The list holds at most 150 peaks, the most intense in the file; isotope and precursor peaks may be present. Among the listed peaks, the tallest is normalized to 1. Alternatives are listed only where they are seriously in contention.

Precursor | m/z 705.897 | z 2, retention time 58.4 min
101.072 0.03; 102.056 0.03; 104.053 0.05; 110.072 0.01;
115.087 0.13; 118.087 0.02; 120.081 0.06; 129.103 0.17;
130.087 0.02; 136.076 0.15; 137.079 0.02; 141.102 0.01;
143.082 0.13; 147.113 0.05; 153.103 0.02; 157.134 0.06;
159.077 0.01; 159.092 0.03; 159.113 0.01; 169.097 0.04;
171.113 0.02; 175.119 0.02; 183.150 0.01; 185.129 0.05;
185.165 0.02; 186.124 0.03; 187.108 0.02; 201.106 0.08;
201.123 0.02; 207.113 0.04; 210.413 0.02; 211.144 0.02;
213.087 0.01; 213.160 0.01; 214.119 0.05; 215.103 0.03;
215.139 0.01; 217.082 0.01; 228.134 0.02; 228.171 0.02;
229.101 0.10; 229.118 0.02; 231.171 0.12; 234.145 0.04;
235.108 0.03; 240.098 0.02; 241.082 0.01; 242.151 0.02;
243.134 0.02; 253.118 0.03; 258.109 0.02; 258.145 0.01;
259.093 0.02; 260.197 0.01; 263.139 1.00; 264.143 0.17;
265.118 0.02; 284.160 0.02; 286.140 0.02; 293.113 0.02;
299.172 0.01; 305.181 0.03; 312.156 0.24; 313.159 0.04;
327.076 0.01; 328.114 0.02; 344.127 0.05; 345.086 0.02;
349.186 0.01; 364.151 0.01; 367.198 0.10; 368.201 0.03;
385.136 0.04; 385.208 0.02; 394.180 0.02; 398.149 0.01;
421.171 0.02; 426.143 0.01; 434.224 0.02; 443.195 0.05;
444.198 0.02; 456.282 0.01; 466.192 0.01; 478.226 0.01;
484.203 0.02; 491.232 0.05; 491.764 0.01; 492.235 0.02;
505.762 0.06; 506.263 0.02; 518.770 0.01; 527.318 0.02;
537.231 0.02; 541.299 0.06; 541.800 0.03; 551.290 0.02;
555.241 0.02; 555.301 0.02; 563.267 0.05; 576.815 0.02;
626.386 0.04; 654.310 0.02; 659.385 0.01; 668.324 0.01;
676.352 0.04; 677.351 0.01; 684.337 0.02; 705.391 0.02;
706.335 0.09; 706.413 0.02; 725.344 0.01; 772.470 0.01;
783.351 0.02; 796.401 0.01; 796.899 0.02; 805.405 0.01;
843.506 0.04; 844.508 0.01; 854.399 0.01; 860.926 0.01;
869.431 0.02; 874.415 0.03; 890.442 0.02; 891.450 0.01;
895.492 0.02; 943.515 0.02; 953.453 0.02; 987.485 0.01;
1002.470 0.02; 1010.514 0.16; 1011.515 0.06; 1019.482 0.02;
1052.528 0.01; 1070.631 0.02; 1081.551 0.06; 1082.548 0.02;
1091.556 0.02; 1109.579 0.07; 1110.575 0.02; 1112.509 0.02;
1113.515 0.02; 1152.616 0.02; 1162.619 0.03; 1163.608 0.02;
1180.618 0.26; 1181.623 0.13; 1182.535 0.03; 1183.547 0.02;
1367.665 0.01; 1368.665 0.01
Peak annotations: 1180.62 = b12, 1010.51 = b10, 1181.62 = b12 M+1, 231.17 = y2, 1109.58 = b11, 505.76 = b10^2, 1011.52 = b10 M+1, 626.39 = b6, 1162.62 = b12-H2O, 102.06 = immonium E, 118.09 = y1, 1110.58 = b11 M+1, 506.26 = b10^2 M+1, 228.17 = b2, 555.30 = b11^2, 211.14 = b2-NH3, 895.49 = b9, 1163.61 = b12-NH3, 456.28 = b4, 213.16 = y2-H2O
Top hit: VKVEGLGPDDVAIV
How sure: 99%
Chemical formula: C63H107N15O21
Monoisotopic mass: 1409.7766 Da
Matched intensity: 18%
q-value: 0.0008
Protein match: Filamin-A-like (LOC116305872, A0A6P8IWE9)
Position in protein: 1424-1437
Residues whose order the peaks leave open: V1-K2, V3-E4, G5-L6, G7-D9

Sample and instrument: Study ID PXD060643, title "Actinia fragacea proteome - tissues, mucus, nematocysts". This one is from Actinia fragacea. Sample conditions: extract: SDT buffer protein extract, trypsin digest. Protease used: trypsin. Spectra were recorded on Q Exactive HF using HCD fragmentation.